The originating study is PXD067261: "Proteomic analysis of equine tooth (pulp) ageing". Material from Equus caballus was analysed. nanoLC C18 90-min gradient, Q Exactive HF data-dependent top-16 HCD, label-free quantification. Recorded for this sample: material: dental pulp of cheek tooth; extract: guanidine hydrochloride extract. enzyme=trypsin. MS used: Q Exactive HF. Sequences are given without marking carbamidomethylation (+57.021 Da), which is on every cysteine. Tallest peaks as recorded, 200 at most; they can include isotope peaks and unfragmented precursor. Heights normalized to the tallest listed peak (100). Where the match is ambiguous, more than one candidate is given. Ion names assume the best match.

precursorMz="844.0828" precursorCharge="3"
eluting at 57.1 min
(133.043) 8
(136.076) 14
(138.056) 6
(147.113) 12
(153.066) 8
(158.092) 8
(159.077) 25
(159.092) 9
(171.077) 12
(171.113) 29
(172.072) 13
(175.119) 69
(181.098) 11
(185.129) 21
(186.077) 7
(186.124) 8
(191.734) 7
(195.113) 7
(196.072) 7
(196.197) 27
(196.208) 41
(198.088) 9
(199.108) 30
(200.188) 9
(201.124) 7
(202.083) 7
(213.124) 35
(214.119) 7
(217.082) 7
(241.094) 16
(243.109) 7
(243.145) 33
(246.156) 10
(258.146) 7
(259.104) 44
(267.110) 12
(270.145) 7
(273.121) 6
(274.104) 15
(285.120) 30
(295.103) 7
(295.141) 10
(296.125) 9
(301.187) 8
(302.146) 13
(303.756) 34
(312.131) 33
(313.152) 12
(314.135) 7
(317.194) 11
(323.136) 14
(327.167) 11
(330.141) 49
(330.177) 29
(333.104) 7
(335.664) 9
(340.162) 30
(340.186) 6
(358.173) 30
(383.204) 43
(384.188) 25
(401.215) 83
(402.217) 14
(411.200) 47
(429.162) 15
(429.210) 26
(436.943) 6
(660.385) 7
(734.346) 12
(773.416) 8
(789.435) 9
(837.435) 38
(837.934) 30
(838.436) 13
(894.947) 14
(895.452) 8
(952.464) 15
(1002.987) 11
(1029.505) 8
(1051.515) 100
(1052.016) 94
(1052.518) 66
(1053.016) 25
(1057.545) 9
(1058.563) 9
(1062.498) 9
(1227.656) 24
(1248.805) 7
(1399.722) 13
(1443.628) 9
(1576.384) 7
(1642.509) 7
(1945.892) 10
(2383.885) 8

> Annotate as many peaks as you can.
175.119 → y1 +R
246.156 → y2 +A
317.194 → y3 +A
660.385 → y6 +VLM
789.435 → y7 +E
837.435 → y15^2+
894.947 → y16^2+ +D
952.464 → y17^2+ +D
1002.987 → y18^2+ +T
1051.515 → y19^2+ +P
159.077 → b2 +AS
273.121 → b4 +GG
330.141 → b5 +G
429.210 → b6 +V
158.092 → y1-17
1057.545 → y9-17
1227.656 → y11-17
198.088 → b3-18
312.131 → b5-18
411.200 → b6-18
302.146 → a5
401.215 → a6
172.072 → int. GGG
202.083 → int. SGG
214.119 → int. GGV
259.104 → int. SGGG
296.125 → int. PTD-18
314.135 → int. PTD
358.173 → int. QATG
429.162 → int. PTDD
402.217 → a6 isotope
837.934 → y15^2+ isotope
838.436 → y15^2+ 2nd isotope
895.452 → y16^2+ isotope
1052.016 → y19^2+ isotope
1052.518 → y19^2+ 2nd isotope
1053.016 → y19^2+ 3rd isotope

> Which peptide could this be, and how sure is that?
ASGGGVPTDDEQATGLEREVLMAAR (99%)

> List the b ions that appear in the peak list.
b2, b4, b5 and b6.

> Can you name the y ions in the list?
y1, y2, y3, y6, y7, y15, y16, y17, y18 and y19.

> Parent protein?
Cytochrome c oxidase subunit 5B, mitochondrial (ANKRD23, A0A3Q2HIK9), residues 29 to 53.